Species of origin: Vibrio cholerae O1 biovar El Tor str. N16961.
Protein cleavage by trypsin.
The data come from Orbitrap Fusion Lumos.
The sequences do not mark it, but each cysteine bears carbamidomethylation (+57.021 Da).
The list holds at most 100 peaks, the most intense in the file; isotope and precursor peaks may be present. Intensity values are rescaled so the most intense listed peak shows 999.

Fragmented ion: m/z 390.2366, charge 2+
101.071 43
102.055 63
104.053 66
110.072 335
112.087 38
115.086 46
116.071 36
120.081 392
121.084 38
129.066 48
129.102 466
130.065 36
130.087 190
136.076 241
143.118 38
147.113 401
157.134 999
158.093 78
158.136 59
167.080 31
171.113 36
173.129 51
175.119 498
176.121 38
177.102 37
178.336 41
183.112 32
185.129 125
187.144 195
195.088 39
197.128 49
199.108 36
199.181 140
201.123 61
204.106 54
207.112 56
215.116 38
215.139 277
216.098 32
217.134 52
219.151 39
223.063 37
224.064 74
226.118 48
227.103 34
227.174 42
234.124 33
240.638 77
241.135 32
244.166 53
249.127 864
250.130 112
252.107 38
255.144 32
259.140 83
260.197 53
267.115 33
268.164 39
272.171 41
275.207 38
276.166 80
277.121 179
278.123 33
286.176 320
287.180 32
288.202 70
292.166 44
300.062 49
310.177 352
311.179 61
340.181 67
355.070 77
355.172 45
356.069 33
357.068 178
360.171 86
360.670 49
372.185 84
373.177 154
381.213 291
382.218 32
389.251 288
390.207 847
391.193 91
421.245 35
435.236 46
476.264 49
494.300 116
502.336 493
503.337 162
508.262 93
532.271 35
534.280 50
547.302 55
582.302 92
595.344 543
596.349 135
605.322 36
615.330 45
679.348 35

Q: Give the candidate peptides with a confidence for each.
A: AITLAYK
Confidence: 99%
Alternatives: none found

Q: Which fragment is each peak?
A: a2 (157.13), y5 (595.34), y1-18 (129.10), y1 (147.11), y2 (310.18), b3 (286.18), y3 (381.21), Imm-Y (136.08), y1-17 (130.09), y5 M+1 (596.35), b2 (185.13), y4 (494.30), y2 M+1 (311.18), a2 M+1 (158.14), y2-18 (292.17), b3-18 (268.16), b3 M+1 (287.18), y3 M+1 (382.22)

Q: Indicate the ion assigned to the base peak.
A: The m/z 157.134 peak is a2, meaning the first 2 residues (AI), charge 1+, minus CO.

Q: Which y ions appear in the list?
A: y1, y2, y3, y4 and y5.